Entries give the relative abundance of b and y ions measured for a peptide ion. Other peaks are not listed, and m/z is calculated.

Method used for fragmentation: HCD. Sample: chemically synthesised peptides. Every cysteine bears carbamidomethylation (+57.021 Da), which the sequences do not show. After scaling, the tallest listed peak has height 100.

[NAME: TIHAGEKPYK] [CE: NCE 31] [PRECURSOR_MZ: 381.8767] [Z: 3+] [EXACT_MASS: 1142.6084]
n	m/z	abundance %	label
1	147.113	36	y1
2	204.118	18	y3++
3	215.139	7	b2
4	268.166	2	y4++
5	310.176	41	y2
6	352.198	24	b3
7	361.198	8	y6++
8	396.716	13	y7++
9	407.229	84	y3
10	423.235	4	b4
11	465.246	100	y8++
12	480.257	6	b5
13	521.788	7	y9++
14	535.324	11	y4
15	609.299	5	b6
16	721.388	30	y6
17	792.425	46	y7

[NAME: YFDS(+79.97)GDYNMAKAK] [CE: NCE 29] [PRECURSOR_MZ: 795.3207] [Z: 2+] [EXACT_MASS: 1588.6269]
n	m/z	abundance %	label
1	147.113	44	y1
2	218.150	100	y2
3	311.139	86	b2
4	346.245	65	y3
5	417.282	61	y4
6	426.166	28	b3
7	548.323	33	y5
8	662.365	39	y6
9	713.789	37	y12++
10	825.429	69	y7
11	940.456	21	y8
12	997.477	55	y9
13	1164.475	46	y10
14	1279.502	30	y11

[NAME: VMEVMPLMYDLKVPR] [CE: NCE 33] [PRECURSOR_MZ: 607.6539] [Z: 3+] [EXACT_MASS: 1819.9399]
n	m/z	abundance %	label
1	175.119	5	y1
2	231.116	31	b2
3	272.172	21	y2
4	306.713	2	y5++
5	360.159	38	b3
6	371.240	12	y3
7	445.758	4	y7++
8	459.227	5	b4
9	499.335	9	y4
10	511.279	14	y8++
11	567.821	10	y9++
12	612.419	19	y5
13	616.347	100	y10++
14	681.867	30	y11++
15	727.446	18	y6
16	731.401	3	y12++
17	795.923	4	y13++
18	861.443	4	y14++
19	890.509	35	y7
20	1021.550	32	y8
21	1134.634	12	y9
22	1231.687	42	y10
23	1362.727	3	y11

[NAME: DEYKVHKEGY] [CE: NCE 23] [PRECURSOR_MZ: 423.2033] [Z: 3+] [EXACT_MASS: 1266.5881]
n	m/z	abundance %	label
1	182.081	2	y1
2	245.077	15	b2
3	317.153	2	y5++
4	366.687	2	y6++
5	386.685	1	b6++
6	430.735	10	y7++
7	450.732	1	b7++
8	496.240	4	y4
9	512.267	100	y8++
10	515.254	1	b8++
11	543.764	5	b9++
12	576.788	9	y9++
13	633.299	3	y5
14	732.367	3	y6

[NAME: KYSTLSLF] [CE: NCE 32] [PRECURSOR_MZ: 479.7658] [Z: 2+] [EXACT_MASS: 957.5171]
n	m/z	abundance %	label
1	166.086	100	y1
2	279.170	14	y2
3	292.166	3	b2
4	340.684	1	b6++
5	379.198	5	b3
6	479.286	7	y4
7	480.245	6	b4
8	593.329	11	b5
9	680.361	27	b6
10	793.445	15	b7

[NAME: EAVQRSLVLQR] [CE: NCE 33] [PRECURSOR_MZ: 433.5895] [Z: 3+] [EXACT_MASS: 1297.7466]
n	m/z	abundance %	label
1	175.119	80	y1
2	303.178	29	y2
3	416.262	100	y3
4	436.277	33	y7++
5	500.307	78	y8++
6	515.330	78	y4
7	549.841	72	y9++
8	585.359	32	y10++
9	628.414	17	y5
10	715.446	15	y6